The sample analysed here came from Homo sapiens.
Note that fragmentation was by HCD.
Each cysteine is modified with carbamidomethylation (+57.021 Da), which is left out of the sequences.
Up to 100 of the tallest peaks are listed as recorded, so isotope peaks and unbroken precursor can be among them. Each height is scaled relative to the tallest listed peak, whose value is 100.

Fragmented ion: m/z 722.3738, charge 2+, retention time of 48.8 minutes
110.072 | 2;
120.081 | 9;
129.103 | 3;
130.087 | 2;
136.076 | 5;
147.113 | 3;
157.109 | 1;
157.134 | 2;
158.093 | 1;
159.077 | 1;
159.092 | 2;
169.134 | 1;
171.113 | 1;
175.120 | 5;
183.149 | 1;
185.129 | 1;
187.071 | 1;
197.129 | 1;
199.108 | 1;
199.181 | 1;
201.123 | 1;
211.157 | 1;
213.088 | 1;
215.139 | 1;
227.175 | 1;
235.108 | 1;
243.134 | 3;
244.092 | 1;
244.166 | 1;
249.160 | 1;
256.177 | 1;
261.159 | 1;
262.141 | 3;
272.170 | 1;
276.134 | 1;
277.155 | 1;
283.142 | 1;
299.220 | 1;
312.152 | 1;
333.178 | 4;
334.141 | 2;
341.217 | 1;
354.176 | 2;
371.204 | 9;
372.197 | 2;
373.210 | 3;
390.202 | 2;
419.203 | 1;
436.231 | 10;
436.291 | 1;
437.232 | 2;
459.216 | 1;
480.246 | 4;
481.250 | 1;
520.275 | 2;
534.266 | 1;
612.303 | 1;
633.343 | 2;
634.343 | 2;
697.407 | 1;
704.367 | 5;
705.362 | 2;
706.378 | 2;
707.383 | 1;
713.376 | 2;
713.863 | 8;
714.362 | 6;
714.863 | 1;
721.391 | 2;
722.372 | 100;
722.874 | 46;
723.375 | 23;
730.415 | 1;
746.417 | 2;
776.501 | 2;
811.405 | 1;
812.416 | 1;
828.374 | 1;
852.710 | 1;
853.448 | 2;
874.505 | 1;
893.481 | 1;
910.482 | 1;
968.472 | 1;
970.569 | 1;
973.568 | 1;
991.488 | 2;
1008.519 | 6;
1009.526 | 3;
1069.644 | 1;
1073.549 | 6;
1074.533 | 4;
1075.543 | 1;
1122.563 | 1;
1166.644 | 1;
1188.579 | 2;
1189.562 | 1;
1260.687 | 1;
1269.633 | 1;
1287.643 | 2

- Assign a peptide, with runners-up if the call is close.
  1) RVDYVIFDNFR	0.99

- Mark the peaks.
  175.120: y1 +R; 436.231: y3 +NF; 811.405: y6 +IFD; 910.482: y7 +V; 1073.549: y8 +Y; 1188.579: y9 +D; 1287.643: y10 +V; 256.177: b2 +RV; 371.204: b3 +D; 534.266: b4 +Y; 633.343: b5 +V; 746.417: b6 +I; 893.481: b7 +F; 1008.519: b8 +D; 1122.563: b9 +N; 1269.633: b10 +F; 157.109: y1-H2O; 158.093: y1-NH3; 419.203: y3-NH3; 354.176: b3-NH3; 991.488: b8-NH3; 713.376: p-H2O^2; 713.863: p-NH3^2; 722.372: p^2; 261.159: internal IF; 120.081: imm. F; 136.076: imm. Y; 437.232: y3 M+1; 634.343: b5 M+1; 714.362: p-NH3^2 M+1; 714.863: p-NH3^2 M+2; 722.874: p^2 M+1; 723.375: p^2 M+2; 812.416: y6 M+1; 1009.526: b8 M+1

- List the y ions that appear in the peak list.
  y1, y3, y6, y7, y8, y9 and y10.

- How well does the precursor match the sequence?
  Using the theoretical m/z of 722.3726, one obtains an error of +1.7 ppm.

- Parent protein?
  Protein FAM187B (FAM187B, Q17R55), residues 212 to 222.